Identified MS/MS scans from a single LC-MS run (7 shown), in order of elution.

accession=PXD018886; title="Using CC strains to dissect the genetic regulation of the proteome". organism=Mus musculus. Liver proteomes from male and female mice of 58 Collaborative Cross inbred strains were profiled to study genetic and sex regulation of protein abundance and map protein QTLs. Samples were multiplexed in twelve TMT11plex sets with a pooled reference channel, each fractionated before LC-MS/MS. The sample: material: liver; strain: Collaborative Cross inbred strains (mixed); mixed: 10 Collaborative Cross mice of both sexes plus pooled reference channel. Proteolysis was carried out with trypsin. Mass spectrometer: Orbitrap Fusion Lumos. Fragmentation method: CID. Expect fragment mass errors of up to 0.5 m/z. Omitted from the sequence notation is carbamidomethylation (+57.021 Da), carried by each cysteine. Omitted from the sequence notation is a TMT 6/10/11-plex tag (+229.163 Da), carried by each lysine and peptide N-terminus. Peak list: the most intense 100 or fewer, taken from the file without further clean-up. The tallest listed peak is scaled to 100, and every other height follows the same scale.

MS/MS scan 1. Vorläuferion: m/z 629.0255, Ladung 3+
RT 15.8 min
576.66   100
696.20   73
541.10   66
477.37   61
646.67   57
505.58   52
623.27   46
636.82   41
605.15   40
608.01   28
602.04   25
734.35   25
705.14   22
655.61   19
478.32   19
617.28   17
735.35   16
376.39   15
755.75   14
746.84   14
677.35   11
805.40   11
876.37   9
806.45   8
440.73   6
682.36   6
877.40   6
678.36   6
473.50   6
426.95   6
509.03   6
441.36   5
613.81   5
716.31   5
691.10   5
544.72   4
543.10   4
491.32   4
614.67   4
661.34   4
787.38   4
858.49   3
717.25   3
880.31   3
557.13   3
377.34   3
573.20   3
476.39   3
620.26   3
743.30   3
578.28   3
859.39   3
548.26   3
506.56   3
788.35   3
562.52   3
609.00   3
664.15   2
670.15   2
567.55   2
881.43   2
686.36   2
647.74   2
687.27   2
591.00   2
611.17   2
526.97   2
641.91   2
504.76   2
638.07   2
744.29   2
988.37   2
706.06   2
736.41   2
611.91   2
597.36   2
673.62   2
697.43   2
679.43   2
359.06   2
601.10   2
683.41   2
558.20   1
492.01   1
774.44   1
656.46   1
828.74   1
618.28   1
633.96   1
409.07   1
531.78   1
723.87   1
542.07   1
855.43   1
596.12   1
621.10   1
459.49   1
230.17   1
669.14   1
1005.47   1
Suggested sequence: PM(ox)VLGHEAAGTVTK
Assignment confidence: 98%
Intensity explained: 56%; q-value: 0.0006; Measured neutral mass: 1884.055 Da
Annotated peaks:
| m/z | ion |
|---|---|
| 376.39 | y1 |
| 377.34 | y1 isotope |
| 477.37 | y2 |
| 478.32 | y2 isotope |
| 505.58 | b7^2+ |
| 541.10 | b8^2+ |
| 573.20 | b3 |
| 576.66 | b9^2+ |
| 605.15 | b10^2+ |
| 623.27 | p-H2O^3+ |
| 655.61 | b11^2+ |
| 677.35 | y4 |
| 678.36 | y4 isotope |
| 686.36 | b4 |
| 705.14 | b12^2+ |
| 734.35 | y5 |
| 743.30 | b5 |
| 746.84 | b13-H2O^2+ or b13-NH3^2+ |
| 755.75 | b13^2+ |
| 787.38 | y6-H2O |
| 805.40 | y6 |
| 876.37 | y7 |
| 877.40 | y7 isotope |
| 880.31 | b6 |
| 881.43 | b6 isotope |

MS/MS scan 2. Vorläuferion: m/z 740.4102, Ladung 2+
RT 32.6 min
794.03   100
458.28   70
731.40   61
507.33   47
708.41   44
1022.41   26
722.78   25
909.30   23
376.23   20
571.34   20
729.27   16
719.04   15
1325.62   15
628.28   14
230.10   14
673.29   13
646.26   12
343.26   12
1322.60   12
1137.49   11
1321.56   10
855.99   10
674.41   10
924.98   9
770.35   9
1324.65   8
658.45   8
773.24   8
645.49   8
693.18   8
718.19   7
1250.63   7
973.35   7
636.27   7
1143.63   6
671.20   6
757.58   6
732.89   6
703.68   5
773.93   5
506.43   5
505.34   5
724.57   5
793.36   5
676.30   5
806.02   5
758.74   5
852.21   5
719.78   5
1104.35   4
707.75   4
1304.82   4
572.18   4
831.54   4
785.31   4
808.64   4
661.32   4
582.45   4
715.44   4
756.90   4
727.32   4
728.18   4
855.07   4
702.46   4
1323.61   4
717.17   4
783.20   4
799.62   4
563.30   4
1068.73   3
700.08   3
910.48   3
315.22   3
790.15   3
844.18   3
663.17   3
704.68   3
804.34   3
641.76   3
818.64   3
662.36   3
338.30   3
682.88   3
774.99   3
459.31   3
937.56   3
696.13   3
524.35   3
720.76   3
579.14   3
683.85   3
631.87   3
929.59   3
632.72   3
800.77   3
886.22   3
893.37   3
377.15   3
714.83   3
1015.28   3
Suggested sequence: LDIGN(deam)TEMK
Assignment confidence: 95%
Intensity explained: 36%; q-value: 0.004; Measured neutral mass: 1478.806 Da
Annotated peaks:
| m/z | ion |
|---|---|
| 315.22 | a1 |
| 343.26 | b1 |
| 376.23 | y1 |
| 377.15 | y1 isotope |
| 458.28 | b2 |
| 459.31 | b2 isotope |
| 507.33 | y2 |
| 571.34 | b3 |
| 572.18 | b3 isotope |
| 628.28 | b4 |
| 636.27 | y3 |
| 731.40 | p-H2O^2+ |
| 909.30 | y6 |
| 910.48 | y6 isotope |
| 973.35 | b7 |
| 1022.41 | y7 |
| 1104.35 | b8 |
| 1137.49 | y8 |

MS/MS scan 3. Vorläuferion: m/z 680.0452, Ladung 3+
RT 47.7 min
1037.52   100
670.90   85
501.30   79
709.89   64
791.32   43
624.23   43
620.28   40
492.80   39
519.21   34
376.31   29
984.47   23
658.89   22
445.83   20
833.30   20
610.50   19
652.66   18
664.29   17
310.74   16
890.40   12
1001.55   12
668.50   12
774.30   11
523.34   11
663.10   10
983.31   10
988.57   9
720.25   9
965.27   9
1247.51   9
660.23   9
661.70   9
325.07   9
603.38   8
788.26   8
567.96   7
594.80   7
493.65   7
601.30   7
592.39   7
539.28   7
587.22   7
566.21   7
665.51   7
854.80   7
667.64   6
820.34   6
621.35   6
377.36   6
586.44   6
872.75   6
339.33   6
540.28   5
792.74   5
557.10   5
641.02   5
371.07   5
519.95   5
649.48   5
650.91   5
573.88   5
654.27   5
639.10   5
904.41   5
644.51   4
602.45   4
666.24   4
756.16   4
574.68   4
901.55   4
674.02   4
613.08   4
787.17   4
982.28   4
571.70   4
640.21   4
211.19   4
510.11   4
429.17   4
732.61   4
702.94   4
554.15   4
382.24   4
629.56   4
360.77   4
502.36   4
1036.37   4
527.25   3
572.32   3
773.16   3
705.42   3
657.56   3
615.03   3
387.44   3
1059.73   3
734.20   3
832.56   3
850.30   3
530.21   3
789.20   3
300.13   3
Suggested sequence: QAQYLGM(ox)PINGPFK
Assignment confidence: 98%
Intensity explained: 53%; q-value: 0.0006; Measured neutral mass: 2037.114 Da
Annotated peaks:
| m/z | ion |
|---|---|
| 310.74 | y3^2+ |
| 376.31 | y1 |
| 377.36 | y1 isotope |
| 429.17 | b2 |
| 445.83 | b6^2+ |
| 501.30 | y7^2+ |
| 519.21 | b7^2+ |
| 523.34 | y2 |
| 539.28 | b3-H2O |
| 603.38 | y9^2+ or y3-NH3 |
| 620.28 | y3 |
| 621.35 | y3 isotope |
| 624.23 | b9^2+ |
| 660.23 | y10^2+ or y4-NH3 |
| 709.89 | b11^2+ |
| 720.25 | b4 |
| 774.30 | y5-NH3 |
| 791.32 | y5 |
| 833.30 | b5 |
| 890.40 | b6 |
| 904.41 | y6 |
| 984.47 | y7-NH3 |
| 1001.55 | y7 |
| 1037.52 | b7 |
| 1247.51 | b9 |

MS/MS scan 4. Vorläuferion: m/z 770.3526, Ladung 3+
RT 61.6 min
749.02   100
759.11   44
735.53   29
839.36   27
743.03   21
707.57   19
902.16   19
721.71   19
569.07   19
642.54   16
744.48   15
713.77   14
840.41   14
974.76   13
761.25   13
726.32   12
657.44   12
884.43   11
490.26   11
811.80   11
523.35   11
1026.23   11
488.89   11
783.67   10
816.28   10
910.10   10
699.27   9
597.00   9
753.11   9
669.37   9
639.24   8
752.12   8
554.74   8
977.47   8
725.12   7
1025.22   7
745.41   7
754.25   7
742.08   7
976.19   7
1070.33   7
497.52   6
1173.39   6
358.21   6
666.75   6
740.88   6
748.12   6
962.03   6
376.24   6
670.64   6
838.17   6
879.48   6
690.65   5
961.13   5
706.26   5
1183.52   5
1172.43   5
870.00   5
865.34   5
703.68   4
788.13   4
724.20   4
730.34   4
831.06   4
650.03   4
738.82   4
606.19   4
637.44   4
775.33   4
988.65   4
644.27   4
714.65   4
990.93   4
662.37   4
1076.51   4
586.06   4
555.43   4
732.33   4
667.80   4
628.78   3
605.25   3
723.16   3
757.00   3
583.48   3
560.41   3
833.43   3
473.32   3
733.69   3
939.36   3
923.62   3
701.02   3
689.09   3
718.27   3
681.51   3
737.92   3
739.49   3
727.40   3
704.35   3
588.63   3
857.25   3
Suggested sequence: IFAYDHCFWSM(ox)DESVR with an M+1 precursor
Assignment confidence: 98%
Intensity explained: 17%; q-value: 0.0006; Measured neutral mass: 2308.036 Da (M+1 peak)
Annotated peaks:
| m/z | ion |
|---|---|
| 488.89 | b6^2+ |
| 490.26 | y4 or b2 |
| 569.07 | b7^2+ |
| 605.25 | y5 |
| 642.54 | b8^2+ |
| 726.32 | b9-H2O^2+ or y11-H2O^2+ |
| 735.53 | b9^2+ or y11^2+ |
| 752.12 | y6 |
| 839.36 | y7 or b5 |
| 910.10 | b12^2+ or y14^2+ |
| 1172.43 | y9 |

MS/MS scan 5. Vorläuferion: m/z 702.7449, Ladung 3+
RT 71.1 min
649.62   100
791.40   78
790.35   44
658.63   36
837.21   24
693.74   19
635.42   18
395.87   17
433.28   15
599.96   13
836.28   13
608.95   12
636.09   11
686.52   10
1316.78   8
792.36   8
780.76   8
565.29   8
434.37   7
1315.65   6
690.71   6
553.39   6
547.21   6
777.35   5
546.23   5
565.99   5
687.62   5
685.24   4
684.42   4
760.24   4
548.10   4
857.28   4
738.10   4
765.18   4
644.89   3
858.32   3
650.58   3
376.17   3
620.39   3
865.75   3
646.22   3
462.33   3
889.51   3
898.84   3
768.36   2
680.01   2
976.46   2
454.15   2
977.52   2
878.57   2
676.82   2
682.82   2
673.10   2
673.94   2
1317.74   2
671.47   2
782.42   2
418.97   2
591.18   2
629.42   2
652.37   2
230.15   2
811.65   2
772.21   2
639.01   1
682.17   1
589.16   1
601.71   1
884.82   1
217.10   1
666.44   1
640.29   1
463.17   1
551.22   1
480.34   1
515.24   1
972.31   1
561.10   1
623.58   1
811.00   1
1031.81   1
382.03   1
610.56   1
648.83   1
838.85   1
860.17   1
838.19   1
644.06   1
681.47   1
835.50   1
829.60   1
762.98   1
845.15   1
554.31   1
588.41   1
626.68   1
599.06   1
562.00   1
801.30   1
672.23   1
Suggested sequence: SHVPGEPPVSVPFLGK with an M+1 precursor
Assignment confidence: 99%
Intensity explained: 52%; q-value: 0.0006; Measured neutral mass: 2105.213 Da (M+1 peak)
Annotated peaks:
| m/z | ion |
|---|---|
| 376.17 | y1 |
| 395.87 | y5^2+ |
| 433.28 | y2 |
| 454.15 | b2 |
| 546.23 | y3 |
| 553.39 | b3 |
| 554.31 | b3 isotope |
| 565.29 | b9^2+ |
| 599.96 | b10-H2O^2+ |
| 608.95 | b10^2+ |
| 635.42 | y10^2+ |
| 649.62 | b11-H2O^2+ |
| 658.63 | b11^2+ |
| 790.35 | y5 |
| 836.28 | b6 |
| 837.21 | b14^2+ |
| 889.51 | y6 |
| 976.46 | y7 |
| 1315.65 | b11 |

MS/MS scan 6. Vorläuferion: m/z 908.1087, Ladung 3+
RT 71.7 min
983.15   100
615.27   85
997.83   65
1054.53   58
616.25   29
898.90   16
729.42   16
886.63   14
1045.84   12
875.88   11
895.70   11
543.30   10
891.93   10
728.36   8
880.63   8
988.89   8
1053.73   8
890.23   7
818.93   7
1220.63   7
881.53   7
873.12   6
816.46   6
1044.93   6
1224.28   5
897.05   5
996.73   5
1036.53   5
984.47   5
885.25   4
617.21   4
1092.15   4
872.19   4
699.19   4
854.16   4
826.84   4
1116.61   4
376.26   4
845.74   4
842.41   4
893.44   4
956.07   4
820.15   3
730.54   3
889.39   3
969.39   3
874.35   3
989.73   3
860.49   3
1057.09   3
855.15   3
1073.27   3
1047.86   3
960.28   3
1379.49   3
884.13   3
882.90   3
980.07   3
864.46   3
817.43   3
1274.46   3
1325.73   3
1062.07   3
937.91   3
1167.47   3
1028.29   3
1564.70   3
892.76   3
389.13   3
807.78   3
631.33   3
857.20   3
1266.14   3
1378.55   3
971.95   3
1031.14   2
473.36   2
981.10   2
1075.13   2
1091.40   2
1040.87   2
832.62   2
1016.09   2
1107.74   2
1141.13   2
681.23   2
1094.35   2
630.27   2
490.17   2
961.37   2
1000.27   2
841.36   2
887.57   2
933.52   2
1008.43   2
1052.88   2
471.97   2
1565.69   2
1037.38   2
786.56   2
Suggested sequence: SLLSVSSGMEGDNEDNEIPEITR with an M+1 precursor
Assignment confidence: 90%
Intensity explained: 33%; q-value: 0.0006; Measured neutral mass: 2721.304 Da (M+1 peak)
Annotated peaks:
| m/z | ion |
|---|---|
| 389.13 | y3 |
| 543.30 | b3 |
| 615.27 | y5 |
| 616.25 | y5 isotope |
| 728.36 | y6 |
| 729.42 | b5 |
| 730.54 | b5 isotope |
| 816.46 | b6 |
| 817.43 | b6 isotope |
| 875.88 | b15^2+ |
| 997.83 | b17^2+ |
| 1220.63 | b10 |

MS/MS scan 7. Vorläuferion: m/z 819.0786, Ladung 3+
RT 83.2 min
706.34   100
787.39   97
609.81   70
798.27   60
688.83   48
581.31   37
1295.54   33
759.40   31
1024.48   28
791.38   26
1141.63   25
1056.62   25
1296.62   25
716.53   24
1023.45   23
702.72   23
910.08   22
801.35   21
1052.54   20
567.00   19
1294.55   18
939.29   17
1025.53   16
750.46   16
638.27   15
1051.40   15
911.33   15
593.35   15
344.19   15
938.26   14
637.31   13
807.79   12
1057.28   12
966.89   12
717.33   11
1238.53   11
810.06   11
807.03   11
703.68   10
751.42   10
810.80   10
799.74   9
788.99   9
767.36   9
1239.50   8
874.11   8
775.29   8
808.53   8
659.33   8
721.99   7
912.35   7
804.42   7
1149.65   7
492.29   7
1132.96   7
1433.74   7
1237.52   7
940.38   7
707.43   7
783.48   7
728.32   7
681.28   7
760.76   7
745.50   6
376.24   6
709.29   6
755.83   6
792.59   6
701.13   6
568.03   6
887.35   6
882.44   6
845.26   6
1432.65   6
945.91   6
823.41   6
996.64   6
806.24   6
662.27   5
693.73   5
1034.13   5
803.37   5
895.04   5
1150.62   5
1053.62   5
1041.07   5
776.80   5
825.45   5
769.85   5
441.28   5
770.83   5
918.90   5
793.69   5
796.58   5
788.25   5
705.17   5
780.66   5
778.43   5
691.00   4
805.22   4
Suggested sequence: NPPVLCLHGWLDNANSFDR with an M+1 precursor
Assignment confidence: 95%
Intensity explained: 24%; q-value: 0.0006; Measured neutral mass: 2454.214 Da (M+1 peak)
Annotated peaks:
| m/z | ion |
|---|---|
| 344.19 | b1 |
| 441.28 | b2 |
| 581.31 | b8^2+ |
| 609.81 | b9^2+ |
| 637.31 | b4 |
| 638.27 | y5 |
| 702.72 | b10^2+ |
| 709.29 | y6 |
| 716.53 | y12^2+ |
| 750.46 | b5 |
| 759.40 | b11^2+ |
| 823.41 | y7 |
| 882.44 | a6 |
| 938.26 | y8 |
| 1023.45 | b7 |
| 1051.40 | y9 |
| 1237.52 | y10 |
| 1294.55 | y11 |